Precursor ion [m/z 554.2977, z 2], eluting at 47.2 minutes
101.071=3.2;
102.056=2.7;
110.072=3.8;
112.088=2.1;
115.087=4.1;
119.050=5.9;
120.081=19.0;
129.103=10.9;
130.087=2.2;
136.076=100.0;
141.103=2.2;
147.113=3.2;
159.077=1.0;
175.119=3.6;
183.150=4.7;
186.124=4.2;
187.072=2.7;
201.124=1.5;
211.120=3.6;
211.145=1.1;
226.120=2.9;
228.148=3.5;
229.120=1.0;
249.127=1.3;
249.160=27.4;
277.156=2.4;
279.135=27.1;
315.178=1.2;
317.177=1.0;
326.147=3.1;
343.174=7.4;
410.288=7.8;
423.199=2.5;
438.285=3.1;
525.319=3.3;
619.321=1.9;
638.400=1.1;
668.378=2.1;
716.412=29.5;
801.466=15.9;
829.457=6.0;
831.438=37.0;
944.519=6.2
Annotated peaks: 279.135 y2 +PY; 716.412 y6; 831.438 y7 +D; 944.519 y8 +L; 277.156 b2 +YL; 619.321 b5 +DAR; 829.457 b7 +PL; 249.160 a2; 801.466 a7; 159.077 internal DA-CO; 183.150 internal PL-CO; 187.072 internal DA; 201.124 internal LD-CO; 211.145 internal PL; 228.148 internal AR; 229.120 internal LD; 343.174 internal DAR; 438.285 internal ARPL; 112.088 immonium R-NH3; 136.076 immonium Y
Rank 1: YLDARPLPY (high)
Modifications: none
Chemical formula: C53H78N12O14
Theoretical neutral mass: 1106.5760 Da
Intensity explained: 75%
Bonds covered: 5 of 8
Source protein: Methyl-accepting chemotaxis protein (HMPREF9195_00846, A0AA87NRC0)
Protein positions: 136-144
Observed mass: 1106.581 Da
Peptide ends: one end was not made by the enzyme

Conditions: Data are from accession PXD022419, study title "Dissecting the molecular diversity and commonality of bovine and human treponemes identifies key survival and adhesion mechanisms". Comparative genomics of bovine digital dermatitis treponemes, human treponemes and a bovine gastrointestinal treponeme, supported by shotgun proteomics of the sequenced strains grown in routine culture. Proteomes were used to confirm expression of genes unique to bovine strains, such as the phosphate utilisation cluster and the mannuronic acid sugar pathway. Sample conditions: material: cell pellet. Cleaved with trypsin. These spectra were measured on Q Exactive.